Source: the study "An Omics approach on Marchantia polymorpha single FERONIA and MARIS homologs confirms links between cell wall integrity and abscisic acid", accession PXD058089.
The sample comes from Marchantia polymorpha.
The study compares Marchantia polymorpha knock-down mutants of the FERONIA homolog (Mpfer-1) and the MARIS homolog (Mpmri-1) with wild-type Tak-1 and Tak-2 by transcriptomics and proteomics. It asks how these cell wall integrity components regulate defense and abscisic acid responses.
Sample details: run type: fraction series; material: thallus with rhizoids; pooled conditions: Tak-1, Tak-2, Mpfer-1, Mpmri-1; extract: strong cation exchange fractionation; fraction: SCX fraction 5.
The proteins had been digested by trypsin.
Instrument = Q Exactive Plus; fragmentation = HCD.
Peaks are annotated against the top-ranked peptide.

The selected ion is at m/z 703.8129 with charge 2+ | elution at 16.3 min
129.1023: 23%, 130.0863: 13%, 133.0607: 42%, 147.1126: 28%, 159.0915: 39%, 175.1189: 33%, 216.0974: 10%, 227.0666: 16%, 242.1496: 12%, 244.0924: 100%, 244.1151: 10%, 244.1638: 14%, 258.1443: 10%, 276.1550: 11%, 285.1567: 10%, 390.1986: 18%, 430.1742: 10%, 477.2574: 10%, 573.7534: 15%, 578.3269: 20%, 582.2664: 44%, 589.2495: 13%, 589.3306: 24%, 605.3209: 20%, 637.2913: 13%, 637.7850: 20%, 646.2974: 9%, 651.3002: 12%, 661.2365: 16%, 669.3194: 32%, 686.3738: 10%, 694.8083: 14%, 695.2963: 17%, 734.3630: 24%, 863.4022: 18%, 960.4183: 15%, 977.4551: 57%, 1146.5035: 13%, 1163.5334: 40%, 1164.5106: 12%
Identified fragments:
y1-H2O 129.1023
y1-NH3 130.0863
y1 147.1126
Imm-W 159.0915
a2 216.0974
b2-NH3 227.0666
b2 244.0924
y2-H2O 258.1443
y2 276.1550
y3 390.1986
b3 430.1742
y9-NH3(2+) 573.7534
y9(2+) 582.2664
y5 605.3209
y10-H2O(2+) 637.2913
y10-NH3(2+) 637.7850
y10(2+) 646.2974
p-H2O(2+) 694.8083
p-NH3(2+) 695.2963
y6 734.3630
y7 863.4022
y8-NH3 960.4183
y8 977.4551
y9-NH3 1146.5035
y9 1163.5334
Peptide: DQWNEESKNEK [very strong]
Molecular formula: C58H87N17O24
Monoisotopic mass: 1405.6110 Da
Share of listed intensity explained: 69%
Bonds covered: 9 of 10
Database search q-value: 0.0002
Observed mass: 1405.611 Da
Order not fixed by the main ion series: S7-K8